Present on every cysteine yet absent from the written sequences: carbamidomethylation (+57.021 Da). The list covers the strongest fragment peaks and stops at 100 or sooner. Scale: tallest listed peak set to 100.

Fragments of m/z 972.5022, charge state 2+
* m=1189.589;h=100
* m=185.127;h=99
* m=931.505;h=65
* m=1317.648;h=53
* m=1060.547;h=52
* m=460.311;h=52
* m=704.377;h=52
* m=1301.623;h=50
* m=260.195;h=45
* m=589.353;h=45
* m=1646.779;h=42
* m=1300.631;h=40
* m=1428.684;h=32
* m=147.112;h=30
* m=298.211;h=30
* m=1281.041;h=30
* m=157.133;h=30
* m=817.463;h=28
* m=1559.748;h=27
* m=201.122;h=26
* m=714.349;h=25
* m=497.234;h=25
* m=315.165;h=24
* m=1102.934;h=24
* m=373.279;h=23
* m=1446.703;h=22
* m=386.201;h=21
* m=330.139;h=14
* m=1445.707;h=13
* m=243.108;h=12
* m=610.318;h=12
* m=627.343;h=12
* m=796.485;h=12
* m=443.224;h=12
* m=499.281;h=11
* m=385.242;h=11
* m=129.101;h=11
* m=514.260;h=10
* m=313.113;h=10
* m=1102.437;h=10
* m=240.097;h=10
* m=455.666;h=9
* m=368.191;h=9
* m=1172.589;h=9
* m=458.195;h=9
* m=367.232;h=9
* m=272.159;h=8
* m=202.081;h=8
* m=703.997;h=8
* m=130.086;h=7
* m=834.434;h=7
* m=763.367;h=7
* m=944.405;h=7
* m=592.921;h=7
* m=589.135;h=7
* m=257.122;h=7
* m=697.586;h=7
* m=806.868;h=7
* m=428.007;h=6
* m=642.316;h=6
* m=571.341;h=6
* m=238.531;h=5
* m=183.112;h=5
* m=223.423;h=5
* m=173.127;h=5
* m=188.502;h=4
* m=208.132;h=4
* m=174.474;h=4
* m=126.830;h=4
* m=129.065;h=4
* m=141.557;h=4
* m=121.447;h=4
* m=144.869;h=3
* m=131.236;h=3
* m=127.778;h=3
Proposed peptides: {"IAISNQQEENLDESILK": "99%"}
Modifications: none; Chemical formula: C82H138N22O32; Matched intensity: 78%; Cleavages seen: 15 of 16; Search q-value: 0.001; Protein match: Nucleoporin NUP116/NSP116 (NUP116, Q02630); Species: Saccharomyces cerevisiae; Measured neutral mass: 1942.990 Da
What each peak is:
m/z 129.101: y1-18
m/z 130.086: y1-17
m/z 147.112: y1
m/z 157.133: a2
m/z 173.127: internal IS-28
m/z 183.112: internal IS-18
m/z 185.127: b2
m/z 201.122: internal IS
m/z 202.081: internal SN
m/z 243.108: internal NQ
m/z 257.122: internal QQ
m/z 260.195: y2
m/z 272.159: internal AIS
m/z 298.211: b3
m/z 315.165: internal ISN
m/z 330.139: internal SNQ
m/z 367.232: b4-18
m/z 373.279: y3
m/z 385.242: b4
m/z 386.201: internal AISN
m/z 443.224: internal ISNQ
m/z 458.195: internal SNQQ
m/z 460.311: y4
m/z 499.281: b5
m/z 571.341: y5-18
m/z 589.353: y5
m/z 610.318: b6-17
m/z 627.343: b6
m/z 704.377: y6
m/z 714.349: y12-18(2+)
m/z 817.463: y7
m/z 931.505: y8
m/z 1060.547: y9
m/z 1189.589: y10
m/z 1300.631: y11-17
m/z 1317.648: y11
m/z 1428.684: y12-17
m/z 1445.707: y12
m/z 1446.703: y12 13C
m/z 1559.748: y13
m/z 1646.779: y14

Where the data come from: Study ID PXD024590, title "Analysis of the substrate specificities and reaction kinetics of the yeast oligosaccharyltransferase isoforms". The sample was taken from Saccharomyces cerevisiae. Experimental condition: strain: BY4742 derivative; material: purified oligosaccharyltransferase complex; genotype: OST3 complex only (ost6 deletion, OST3 overexpression, OST4-1D4 tag); extract: tryptic peptides, EndoH deglycosylated. Enzyme: trypsin. The peptide ions were fragmented by HCD; the mass spectrometer was Q Exactive.